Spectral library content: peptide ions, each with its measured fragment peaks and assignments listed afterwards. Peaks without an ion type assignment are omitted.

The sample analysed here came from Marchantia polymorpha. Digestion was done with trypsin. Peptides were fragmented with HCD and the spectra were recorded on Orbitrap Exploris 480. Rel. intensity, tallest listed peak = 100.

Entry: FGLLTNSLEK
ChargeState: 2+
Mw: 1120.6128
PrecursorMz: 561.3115
mz: [120.081, 129.102, 130.086, 147.112, 177.102, 205.097, 258.144, 276.154, 303.129, 318.181, 389.239, 476.271, 590.316, 691.361, 786.434, 804.445, 917.526, 974.550]
intensity: [100, 10, 7, 10, 11, 30, 6, 6, 5, 15, 5, 8, 11, 45, 5, 40, 9, 24]
ann: ["F immonium", "y1-H2O", "y1-NH3", "y1", "a2", "b2", "y2-H2O", "y2", "int(TNS)", "b3", "y3", "y4", "y5", "y6", "y7-H2O", "y7", "y8", "y9"]
Est. probability: 0.99

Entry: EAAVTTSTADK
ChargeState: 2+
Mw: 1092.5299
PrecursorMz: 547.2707
mz: [129.102, 130.086, 143.081, 143.118, 147.113, 171.076, 171.113, 173.092, 173.128, 175.108, 183.076, 185.092, 189.087, 201.087, 201.123, 203.103, 244.128, 254.113, 262.139, 272.124, 272.160, 288.118, 333.176, 343.197, 353.180, 371.192, 375.150, 434.224, 438.224, 454.228, 503.246, 521.255, 604.292, 622.303, 705.341, 723.350, 804.408, 822.418, 875.446, 893.456, 964.493]
intensity: [6, 4, 2, 19, 7, 2, 5, 33, 2, 2, 13, 3, 2, 31, 6, 4, 2, 15, 14, 26, 3, 2, 9, 2, 4, 2, 4, 11, 2, 5, 2, 22, 2, 34, 6, 100, 2, 24, 2, 24, 2]
ann: ["y1-H2O", "y1-NH3", "int(AA)", "int(AV-CO)", "y1", "int(TS-H2O)", "int(AV)", "a2", "int(VT-CO)", "int(TT-CO)", "b2-H2O", "int(TT-H2O)", "int(TS)", "b2", "int(VT)", "int(TT)", "a3", "b3-H2O", "y2", "b3", "int(AVT)", "int(TAD)", "y3", "a4", "b4-H2O", "b4", "int(STAD)", "y4", "y9-H2O++", "b5-H2O", "y5-H2O", "y5", "y6-H2O", "y6", "y7-H2O", "y7", "y8-H2O", "y8", "y9-H2O", "y9", "y10"]
Est. probability: 0.99

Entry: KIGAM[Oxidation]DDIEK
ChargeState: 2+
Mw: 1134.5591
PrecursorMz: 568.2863
mz: [129.102, 130.086, 147.113, 214.191, 224.175, 225.159, 242.186, 258.144, 276.101, 276.155, 374.170, 378.095, 389.239, 391.127, 504.268, 536.287, 559.284, 559.774, 619.293, 632.304, 683.336, 702.330, 730.305, 747.332, 766.326, 773.366, 796.419, 830.387, 832.421, 837.365, 860.418, 876.375, 894.386, 925.460, 943.471, 961.464, 989.458, 1007.470]
intensity: [100, 13, 20, 5, 5, 3, 5, 12, 2, 11, 1, 2, 8, 2, 6, 14, 1, 4, 4, 2, 6, 4, 2, 13, 3, 2, 4, 40, 3, 3, 6, 2, 44, 5, 17, 1, 5, 16]
ann: ["y1-H2O", "y1-NH3", "y1", "a2", "b2-H2O", "b2-NH3", "b2", "y2-H2O", "int(GAM[Oxidation])", "y2", "b7++", "int(M[Oxidation]DD)", "y3", "int(GAM[Oxidation]D)", "y4", "precursor-CH4SO++", "precursor-H2O++", "precursor-NH3++", "y5", "b6", "b7-CH4SO", "y6-CH4SO", "b7-NH3", "b7", "y6", "y7-CH4SO", "b8-CH4SO", "y8-CH4SO", "a8", "y7", "b8", "y8-H2O", "y8", "b9-CH4SO", "y9-CH4SO", "a9", "b9", "y9"]
Est. probability: 0.99